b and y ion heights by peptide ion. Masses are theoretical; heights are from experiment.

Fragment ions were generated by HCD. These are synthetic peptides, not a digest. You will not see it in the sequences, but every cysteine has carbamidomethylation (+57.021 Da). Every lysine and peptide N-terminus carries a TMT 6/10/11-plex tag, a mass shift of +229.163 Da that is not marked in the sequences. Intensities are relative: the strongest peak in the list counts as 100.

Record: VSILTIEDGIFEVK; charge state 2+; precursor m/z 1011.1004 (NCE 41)
416.27|100 b2
376.28|64 y1
529.35|64 b3
329.24|53 b1
642.44|46 b4
475.34|38 y2
743.49|36 b5
751.46|23 y4
921.56|22 y6
604.39|19 y3
1100.64|10 b8
1157.66|10 b9
856.57|7 b6
985.61|5 b7
1036.59|5 y7
1165.63|4 y8
864.54|3 y5
1270.75|3 b10
1278.71|2 y9
1379.76|2 y10
1492.85|1 y11

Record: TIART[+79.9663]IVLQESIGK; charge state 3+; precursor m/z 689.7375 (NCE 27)
433.30|100 y2
653.38|98 b9++
717.90|97 b10++
532.81|87 b7++
589.35|84 b8++
426.73|79 b5++
633.41|63 y4
890.51|46 y6
1003.60|42 y7
762.46|41 y5
376.28|36 y1
546.38|29 y3
817.96|27 b12++
761.42|26 b11++
1215.75|19 y9
1102.67|13 y8
812.46|11 y12++
846.47|11 b13++
444.30|10 b2
331.22|8 b1
336.22|6 b4++
483.27|6 b6++

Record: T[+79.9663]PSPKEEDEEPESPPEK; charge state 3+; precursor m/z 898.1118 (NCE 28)
1141.59|100 y8
411.18|71 b1
699.42|45 y4
840.89|45 b10++
1012.55|36 y7
711.85|26 b8++
786.46|18 y5
1049.53|18 y14++
350.22|16 y4++
1270.64|16 y9
376.28|12 y1
602.37|12 y3
953.94|10 b12++
506.78|9 y7++
997.46|9 b13++
776.37|7 b9++
589.81|4 b6++
654.34|3 b7++
393.73|2 y5++
915.50|2 y6
1093.05|2 y15++
1159.03|2 b16++
505.32|1 y2
525.29|1 b5++
595.27|1 b3

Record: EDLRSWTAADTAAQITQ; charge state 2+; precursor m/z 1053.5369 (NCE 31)
873.44|100 b14++
687.85|37 b10++
929.98|31 b15++
809.41|30 b13++
474.24|22 b2
248.12|21 y2
773.89|16 b12++
980.50|15 b16++
147.08|9 y1
738.37|7 b11++
1374.69|7 b10
1617.81|5 b13
359.21|3 b1
489.27|3 y4
1632.83|3 y15
361.21|2 y3
594.81|2 b8++
630.33|2 b9++
732.39|2 y7
743.42|2 b4
1016.54|2 b6
1117.58|2 b7
1188.62|2 b8
1259.66|2 b9
1546.77|2 b12
1745.87|2 b14
560.30|1 y5
587.32|1 b3
1475.73|1 b11
1858.95|1 b15

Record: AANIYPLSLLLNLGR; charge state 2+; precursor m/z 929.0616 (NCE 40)
486.29|100 b3
762.43|52 b5
599.37|49 b4
301.21|45 b1
1095.69|41 y10
372.24|35 b2
1258.75|20 y11
175.12|19 y1
572.35|11 y5
459.27|9 y4
232.14|7 y2
345.22|7 y3
885.55|7 y8
1556.92|7 y14
685.44|6 y6
1059.60|6 b8
1485.88|6 y13
798.52|5 y7
972.57|5 b7
1371.84|5 y12
1172.69|4 b9
998.64|3 y9
1285.77|1 b10